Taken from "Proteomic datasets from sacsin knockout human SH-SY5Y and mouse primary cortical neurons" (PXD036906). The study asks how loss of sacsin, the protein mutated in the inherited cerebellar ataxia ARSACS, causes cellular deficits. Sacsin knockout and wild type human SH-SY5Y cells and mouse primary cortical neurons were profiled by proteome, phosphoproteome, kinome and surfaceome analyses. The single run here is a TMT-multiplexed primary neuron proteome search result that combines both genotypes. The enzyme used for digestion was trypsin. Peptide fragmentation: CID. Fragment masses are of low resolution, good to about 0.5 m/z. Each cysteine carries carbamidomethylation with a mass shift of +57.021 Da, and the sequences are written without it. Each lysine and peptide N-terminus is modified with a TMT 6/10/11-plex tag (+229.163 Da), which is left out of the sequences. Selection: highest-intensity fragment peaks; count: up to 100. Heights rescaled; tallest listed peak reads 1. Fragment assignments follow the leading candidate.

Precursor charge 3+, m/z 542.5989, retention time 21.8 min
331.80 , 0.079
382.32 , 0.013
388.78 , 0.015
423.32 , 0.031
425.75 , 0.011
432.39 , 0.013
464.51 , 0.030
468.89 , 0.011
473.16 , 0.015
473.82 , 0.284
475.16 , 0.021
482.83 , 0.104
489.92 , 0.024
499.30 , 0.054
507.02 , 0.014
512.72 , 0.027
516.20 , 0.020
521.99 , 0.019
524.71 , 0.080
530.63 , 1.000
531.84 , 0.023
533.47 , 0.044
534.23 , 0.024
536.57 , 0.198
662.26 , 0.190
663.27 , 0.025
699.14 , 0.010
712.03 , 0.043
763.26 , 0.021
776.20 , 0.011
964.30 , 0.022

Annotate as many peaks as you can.
y6 at 662.26 | y6(2+) at 331.80 | y7 +T at 763.26 | y11(2+) at 533.47 | b8 at 964.30 | b8(2+) at 482.83 | b7-H2O(2+) at 423.32 | b8-H2O(2+) at 473.82 | y11-NH3(2+) or y11-H2O(2+) at 524.71 | precursor-H2O(3+) at 536.57 | y6 isotope at 663.27

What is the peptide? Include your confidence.
DSEAGSSTPTTSTR (99%)

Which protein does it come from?
SWI/SNF-related matrix-associated actin-dependent regulator of chromatin subfamily A member 4 (Smarca4, Q3TKT4), residues 1383 to 1396.

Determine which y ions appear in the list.
y6, y7 and y11.

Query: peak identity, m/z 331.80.
The ion at m/z 331.80 is y6(2+), corresponding to the last 6 residues (PTTSTR), charge 2+.

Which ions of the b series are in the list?
b8.